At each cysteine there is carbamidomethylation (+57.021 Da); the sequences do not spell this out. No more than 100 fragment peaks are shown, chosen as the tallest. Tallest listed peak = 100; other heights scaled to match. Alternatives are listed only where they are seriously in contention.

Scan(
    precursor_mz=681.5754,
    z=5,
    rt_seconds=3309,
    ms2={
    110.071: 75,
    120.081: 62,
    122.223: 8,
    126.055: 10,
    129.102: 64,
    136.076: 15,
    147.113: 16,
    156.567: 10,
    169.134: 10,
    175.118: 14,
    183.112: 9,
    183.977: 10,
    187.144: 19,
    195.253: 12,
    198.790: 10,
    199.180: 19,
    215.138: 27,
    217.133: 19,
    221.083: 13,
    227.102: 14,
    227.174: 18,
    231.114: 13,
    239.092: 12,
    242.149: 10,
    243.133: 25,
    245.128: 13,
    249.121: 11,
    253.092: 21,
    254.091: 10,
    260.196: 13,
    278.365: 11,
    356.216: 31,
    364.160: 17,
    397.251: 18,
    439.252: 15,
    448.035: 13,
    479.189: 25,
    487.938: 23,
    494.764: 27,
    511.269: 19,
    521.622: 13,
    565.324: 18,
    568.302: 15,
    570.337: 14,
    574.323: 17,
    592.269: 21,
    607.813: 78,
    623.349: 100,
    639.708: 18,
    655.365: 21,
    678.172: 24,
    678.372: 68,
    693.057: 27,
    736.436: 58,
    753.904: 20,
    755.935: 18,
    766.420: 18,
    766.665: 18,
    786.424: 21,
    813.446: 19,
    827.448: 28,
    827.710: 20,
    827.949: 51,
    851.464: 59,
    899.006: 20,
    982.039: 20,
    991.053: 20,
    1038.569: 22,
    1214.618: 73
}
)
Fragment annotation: y1 +K 147.11, y2 +L 260.20, y3 +H 397.25, y5 +PE 623.35, y6 +L 736.44, y7 +D 851.46, y8²⁺ +H 494.76, y10 +PE 1214.62, y10²⁺ 607.81, b13²⁺ 753.90, b15³⁺ +TL 574.32, b17²⁺ +LE 982.04, b18²⁺ +L 1038.57, y1-H2O 129.10, b7-NH3 813.45, LLE internal 356.22, PEH internal 364.16, PEHD internal 479.19, PEHDL internal 592.27, immonium H 110.07, immonium F 120.08
Candidates, best first:
* PPFGFRKFSSKVQTLLELLPEHDLPEHLK at M+1, 0.90
Modifications: none
Elemental formula: C160H248N40O42
Protein match: Lactosylceramide alpha-2,3-sialyltransferase (ST3GAL5, Q9UNP4)
Protein positions: 160-188
Precursor neutral mass: 3402.841 Da (M+1 peak)

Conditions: Sampled organism(s): Homo sapiens. Fragmentation was done with HCD.